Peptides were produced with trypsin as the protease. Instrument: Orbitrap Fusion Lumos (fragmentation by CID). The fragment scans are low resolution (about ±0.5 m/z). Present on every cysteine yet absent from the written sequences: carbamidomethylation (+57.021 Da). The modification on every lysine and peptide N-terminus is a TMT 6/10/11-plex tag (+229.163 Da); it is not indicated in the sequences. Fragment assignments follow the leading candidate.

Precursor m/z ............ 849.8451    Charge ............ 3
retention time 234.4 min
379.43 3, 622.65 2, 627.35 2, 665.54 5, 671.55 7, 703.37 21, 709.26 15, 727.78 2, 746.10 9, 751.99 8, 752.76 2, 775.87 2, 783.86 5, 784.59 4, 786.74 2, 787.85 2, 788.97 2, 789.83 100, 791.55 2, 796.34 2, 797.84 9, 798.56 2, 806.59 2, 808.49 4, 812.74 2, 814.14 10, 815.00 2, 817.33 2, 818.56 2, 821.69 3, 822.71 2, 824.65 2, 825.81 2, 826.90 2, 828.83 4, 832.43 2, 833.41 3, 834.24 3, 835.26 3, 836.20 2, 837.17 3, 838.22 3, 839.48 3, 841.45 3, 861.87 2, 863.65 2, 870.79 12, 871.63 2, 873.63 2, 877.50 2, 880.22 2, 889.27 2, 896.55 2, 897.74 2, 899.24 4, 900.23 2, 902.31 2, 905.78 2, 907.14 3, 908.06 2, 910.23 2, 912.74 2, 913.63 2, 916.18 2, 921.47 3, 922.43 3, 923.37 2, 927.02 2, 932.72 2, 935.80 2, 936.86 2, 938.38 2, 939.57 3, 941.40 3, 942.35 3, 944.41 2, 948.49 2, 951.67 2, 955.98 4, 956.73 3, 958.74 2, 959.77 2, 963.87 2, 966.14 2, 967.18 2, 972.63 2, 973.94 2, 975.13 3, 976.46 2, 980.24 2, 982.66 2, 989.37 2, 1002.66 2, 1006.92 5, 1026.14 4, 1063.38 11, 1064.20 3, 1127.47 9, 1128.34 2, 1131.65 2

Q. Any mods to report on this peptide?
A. No modification to report.

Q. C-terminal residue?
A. Tyrosine (Y)

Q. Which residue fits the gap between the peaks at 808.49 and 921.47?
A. The two peaks differ by 112.98; this matches leucine or isoleucine (L/I), residue mass 113.08.

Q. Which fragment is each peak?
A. 808.49 is y7, 921.47 is y8, 1131.65 is y10, 709.26 is b10^2, 814.14 is b12^2, 870.79 is b13^2, 1063.38 is b17^2, 1127.47 is b18^2, 789.83 is b19^3 or y15-H2O^2

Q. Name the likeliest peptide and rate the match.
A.
* GKLPPGPTPLPIIGNTLQIY	confident

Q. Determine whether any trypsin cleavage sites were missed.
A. 1: after K2.